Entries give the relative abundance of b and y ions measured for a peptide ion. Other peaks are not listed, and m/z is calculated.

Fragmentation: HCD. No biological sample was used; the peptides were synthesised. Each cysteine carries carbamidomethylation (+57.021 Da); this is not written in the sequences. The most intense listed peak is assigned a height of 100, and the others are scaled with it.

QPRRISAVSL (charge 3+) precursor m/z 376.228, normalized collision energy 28
132.102 46 y1
219.134 25 y2
269.664 2 b4^2+
326.206 2 b5^2+
369.722 5 b6^2+
373.232 1 y7^2+
405.241 49 b7^2+
454.775 65 b8^2+
498.291 100 b9^2+
809.474 2 b7

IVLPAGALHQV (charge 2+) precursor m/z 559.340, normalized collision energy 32
118.086 1 y1
213.160 100 b2
246.145 5 y2
326.244 7 b3
383.204 25 y3
396.722 68 y8^2+
423.297 1 b4
453.264 12 y9^2+
496.288 6 y4
551.355 1 b6
567.325 3 y5
622.392 1 b7
624.346 19 y6
695.383 21 y7
792.436 85 y8
905.520 17 y9
1004.589 2 y10

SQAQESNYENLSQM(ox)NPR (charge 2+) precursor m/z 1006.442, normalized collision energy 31
175.119 10 y1
216.098 97 b2
272.172 61 y2
287.135 44 b3
386.215 28 y3
415.194 19 b4
533.250 27 y4
544.236 23 b5
631.268 8 b6
634.290 3 y10^2+
661.309 30 y5
745.311 3 b7
748.341 100 y6
861.425 37 y7
863.378 3 y14^2+
908.374 11 b8
975.468 59 y8
1104.510 63 y9
1264.544 5 b11
1267.574 39 y10
1381.616 28 y11
1468.649 49 y12
1597.691 23 y13
1796.787 3 y15

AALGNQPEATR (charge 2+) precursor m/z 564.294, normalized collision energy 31
143.081 16 b2
175.119 15 y1
256.166 9 b3
276.167 4 y2
347.204 7 y3
408.204 6 y7^2+
427.230 5 b5
436.715 3 y8^2+
476.246 5 y4
493.257 20 y9^2+
555.289 22 b6
573.299 100 y5
701.358 18 y6
815.401 16 y7
872.422 61 y8
985.506 11 y9

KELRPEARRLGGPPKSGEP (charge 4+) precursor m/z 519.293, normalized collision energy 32
116.071 70 y1
258.145 1 b2
436.262 1 b11^3+
441.249 20 y13^3+
455.269 2 b12^3+
487.620 1 b13^3+
490.785 21 b8^2+
527.330 1 b4
547.801 1 y11^2+
562.669 7 b15^3+
568.648 3 y16^3+
568.836 1 b9^2+
591.680 2 b16^3+
606.343 5 y17^3+
610.687 7 b17^3+
649.357 4 y18^3+
653.701 100 b18^3+
753.425 10 b6
779.452 1 b14^2+

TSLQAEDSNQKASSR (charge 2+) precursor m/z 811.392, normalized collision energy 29
189.087 11 b2
420.220 34 y4
430.230 15 b4
501.267 15 b5
548.315 12 y5
660.811 34 y12^2+
717.353 61 y13^2+
790.417 11 y7
877.449 43 y8
992.476 48 y9
1121.518 55 y10
1192.555 100 y11
1320.614 29 y12

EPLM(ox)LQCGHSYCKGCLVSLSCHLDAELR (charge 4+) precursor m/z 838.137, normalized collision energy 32
175.119 71 y1
227.103 37 b2
288.203 100 y2
405.205 27 y10^3+
427.230 28 y7^2+
488.283 70 y4
507.245 11 y8^2+
550.761 22 y9^2+
603.310 71 y5
650.819 30 y11^2+
673.325 19 y17^3+
700.354 24 y12^2+
716.394 74 y6
728.365 15 b6
756.896 14 y13^2+
853.453 48 y7
865.422 22 y15^2+
929.469 17 y16^2+
1013.483 29 y8
1100.515 49 y9
1213.599 25 y10
1300.631 30 y11